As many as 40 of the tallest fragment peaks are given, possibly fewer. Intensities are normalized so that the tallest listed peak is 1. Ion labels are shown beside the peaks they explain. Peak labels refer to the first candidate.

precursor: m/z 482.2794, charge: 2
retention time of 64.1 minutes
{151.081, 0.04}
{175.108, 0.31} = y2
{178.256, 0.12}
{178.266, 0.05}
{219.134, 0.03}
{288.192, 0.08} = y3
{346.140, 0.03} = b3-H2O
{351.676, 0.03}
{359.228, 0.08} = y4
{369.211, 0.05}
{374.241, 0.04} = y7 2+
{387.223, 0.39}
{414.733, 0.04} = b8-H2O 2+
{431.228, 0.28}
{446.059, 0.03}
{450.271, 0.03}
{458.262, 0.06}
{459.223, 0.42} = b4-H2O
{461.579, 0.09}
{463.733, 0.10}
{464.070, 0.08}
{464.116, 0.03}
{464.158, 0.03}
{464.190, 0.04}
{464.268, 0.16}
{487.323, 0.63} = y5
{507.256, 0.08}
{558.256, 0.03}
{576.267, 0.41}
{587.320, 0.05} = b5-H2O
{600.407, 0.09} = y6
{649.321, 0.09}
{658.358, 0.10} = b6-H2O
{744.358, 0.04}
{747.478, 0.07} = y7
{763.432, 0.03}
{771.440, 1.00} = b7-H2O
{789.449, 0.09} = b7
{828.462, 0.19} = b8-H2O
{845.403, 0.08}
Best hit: ESFIKAIGV - 99%
Elemental formula: C45H74N10O13
Error: +0.6 ppm
Share of listed intensity explained: 57%
Bonds covered: 6 of 8
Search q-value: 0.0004
From protein: L-aminoadipate-semialdehyde dehydrogenase-phosphopantetheinyl transferase (AASDHPPT, Q9NRN7)
Location: 181-189
Precursor neutral mass: 962.544 Da
Order not fixed by the main ion series: E1-S2, G8-V9

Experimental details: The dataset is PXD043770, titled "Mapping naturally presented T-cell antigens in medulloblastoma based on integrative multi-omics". The sample was sourced from Homo sapiens. Recorded for this sample: material: brain tumor tissue; clinical group: medulloblastoma; extract: HLA class I immunoprecipitation (W6/32). Digestion: none; peptides measured without protease treatment. Spectra were recorded on Orbitrap Fusion Lumos using CID fragmentation.